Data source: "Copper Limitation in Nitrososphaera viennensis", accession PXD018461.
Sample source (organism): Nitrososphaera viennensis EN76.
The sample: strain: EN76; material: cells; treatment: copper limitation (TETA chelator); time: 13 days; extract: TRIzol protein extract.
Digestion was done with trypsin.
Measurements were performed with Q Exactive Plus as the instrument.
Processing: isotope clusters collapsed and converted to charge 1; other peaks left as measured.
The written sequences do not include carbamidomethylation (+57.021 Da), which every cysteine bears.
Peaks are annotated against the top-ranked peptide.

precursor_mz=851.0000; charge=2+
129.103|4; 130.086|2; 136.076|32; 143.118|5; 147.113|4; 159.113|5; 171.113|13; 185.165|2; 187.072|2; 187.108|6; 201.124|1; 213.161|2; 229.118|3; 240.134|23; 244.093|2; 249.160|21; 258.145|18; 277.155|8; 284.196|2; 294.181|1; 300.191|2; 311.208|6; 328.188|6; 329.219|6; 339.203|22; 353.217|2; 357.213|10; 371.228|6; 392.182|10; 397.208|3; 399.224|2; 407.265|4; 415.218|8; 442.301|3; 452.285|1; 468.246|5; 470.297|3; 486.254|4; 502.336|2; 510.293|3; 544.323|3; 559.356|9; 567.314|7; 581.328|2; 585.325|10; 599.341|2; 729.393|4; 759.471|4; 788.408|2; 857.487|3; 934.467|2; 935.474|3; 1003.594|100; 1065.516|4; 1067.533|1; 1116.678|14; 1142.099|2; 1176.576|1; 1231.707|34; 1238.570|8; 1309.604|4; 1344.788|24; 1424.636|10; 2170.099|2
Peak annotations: 147.113 (y1 +K), 502.336 (y5), 559.356 (y6 +G), 759.471 (y8 +TV), 1003.594 (y10 +PF), 1116.678 (y11 +I), 1231.707 (y12 +D), 1344.788 (y13 +I), 171.113 (b2 +VA), 258.145 (b3 +S), 357.213 (b4 +V), 470.297 (b5 +I), 585.325 (b6 +D), 129.103 (y1-H2O), 130.086 (y1-NH3), 240.134 (b3-H2O), 339.203 (b4-H2O), 452.285 (b5-H2O), 567.314 (b6-H2O), 143.118 (a2), 329.219 (a4), 442.301 (a5), 159.113 (SV-CO internal), 185.165 (VI-CO internal), 187.108 (SV internal), 201.124 (TV internal), 213.161 (VI internal), 229.118 (ID internal), 300.191 (SVI internal), 328.188 (VID internal), 371.228 (ASVI internal), 415.218 (SVID internal)
Matches:
  VASVIDIPFTVGGGIKK, 99%
Modifications: none
Formula: C79H133N19O22
Monoisotopic mass: 1699.9873 Da
Error: -1.1 ppm
Bonds covered: 10 of 16
From protein: Imidazole glycerol phosphate synthase subunit HisF (hisF, A0A060HT02)
Organism: Nitrososphaera viennensis
Precursor neutral mass: 1699.985 Da